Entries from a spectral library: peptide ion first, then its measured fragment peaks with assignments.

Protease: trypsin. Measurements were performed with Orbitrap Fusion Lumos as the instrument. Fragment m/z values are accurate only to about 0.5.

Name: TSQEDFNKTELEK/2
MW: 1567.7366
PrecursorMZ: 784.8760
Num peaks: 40
101.11 38
116.02 17
120.12 18 Imm-F
129.09 83 y1-H2O
130.07 48
143.08 16
147.09 50 y1
161.25 43 a2
189.06 16 b2
213.09 16
240.12 19
243.12 18
245.10 19
258.11 100
276.17 72 y2
299.11 40 b3-H2O
345.03 18
355.16 18
372.79 36
389.25 44 y3
473.16 28
475.27 16
491.09 16
517.95 33
561.14 16 b5
601.36 17 y5-H2O
603.44 22
619.43 48 y5
620.37 26 y5 isotope
626.74 19 y10++
634.14 22
682.08 96
690.67 17
707.79 45
734.32 58 y12++
735.42 24
747.29 21 y6
750.00 16
818.32 21
861.53 24 y7
Reliability: near certain, 99%